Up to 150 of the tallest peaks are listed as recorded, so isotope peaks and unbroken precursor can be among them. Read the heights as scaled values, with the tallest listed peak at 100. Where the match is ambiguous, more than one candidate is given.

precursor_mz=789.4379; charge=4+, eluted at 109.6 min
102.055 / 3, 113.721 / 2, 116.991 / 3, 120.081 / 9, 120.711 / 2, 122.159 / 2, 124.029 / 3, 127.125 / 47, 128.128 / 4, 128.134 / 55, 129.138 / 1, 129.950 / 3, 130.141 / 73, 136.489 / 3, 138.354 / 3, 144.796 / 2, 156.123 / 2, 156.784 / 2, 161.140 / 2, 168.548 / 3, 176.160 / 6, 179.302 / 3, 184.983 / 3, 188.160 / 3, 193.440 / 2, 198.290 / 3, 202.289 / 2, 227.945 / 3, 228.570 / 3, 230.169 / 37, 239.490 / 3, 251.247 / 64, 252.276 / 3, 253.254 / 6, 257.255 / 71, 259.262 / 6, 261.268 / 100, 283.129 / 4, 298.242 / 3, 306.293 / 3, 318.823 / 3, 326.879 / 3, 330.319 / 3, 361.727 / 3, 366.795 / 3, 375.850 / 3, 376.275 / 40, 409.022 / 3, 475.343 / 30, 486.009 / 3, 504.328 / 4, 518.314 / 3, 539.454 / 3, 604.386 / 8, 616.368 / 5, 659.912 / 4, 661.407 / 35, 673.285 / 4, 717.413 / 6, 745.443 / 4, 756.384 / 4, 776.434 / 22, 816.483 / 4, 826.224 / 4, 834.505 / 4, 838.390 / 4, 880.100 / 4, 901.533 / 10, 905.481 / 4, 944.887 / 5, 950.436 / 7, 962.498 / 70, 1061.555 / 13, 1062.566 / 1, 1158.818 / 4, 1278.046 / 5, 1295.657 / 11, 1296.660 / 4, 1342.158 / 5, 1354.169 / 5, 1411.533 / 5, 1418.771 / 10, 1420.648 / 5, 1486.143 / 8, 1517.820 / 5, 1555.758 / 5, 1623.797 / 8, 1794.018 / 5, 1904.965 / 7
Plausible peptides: {"[+229.1629]-SLK[+229.1629]DEGSK[+229.1629]PTESFVGEDGEVK[+229.1629]": "strong, 90%"}
PTMs: a TMT 6/10/11-plex tag on the N-terminus, a TMT 6/10/11-plex tag on K3, a TMT 6/10/11-plex tag on K8 and a TMT 6/10/11-plex tag on K21; Formula: C127[13C]16H232N28[15N]4O46; Theoretical neutral mass: 3153.7217 Da; Cleavages seen: 8 of 20; From protein: Probable glutamine--tRNA ligase (MGAL_10B092239B, A0A8B6FWA8); Observed mass: 3153.722 Da; Order not shown by the fragments: S1-E11, S12-V14
Annotated peaks:
mz,ion
102.055,immonium E
120.081,immonium F
127.125,reporter ion
128.128,reporter ion
128.134,reporter ion
129.138,reporter ion
130.141,reporter ion
230.169,tag ion
376.275,y1
475.343,y2
604.386,y3
661.407,y4
776.434,y5
905.481,y6
962.498,y7
1295.657,y10
1296.660,y10 13C

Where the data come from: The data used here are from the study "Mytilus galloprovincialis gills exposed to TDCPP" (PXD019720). The sample was obtained from Mytilus galloprovincialis. Sample conditions: run type: fraction series; material: gills; mixed conditions: control, solvent control (acetone) and TDCPP 10 µg/L at 7 and 28 days; extract: high pH reversed-phase peptide fraction; fraction: fraction 4. Cleaved with trypsin. Measurements were performed with LTQ Orbitrap Elite as the instrument.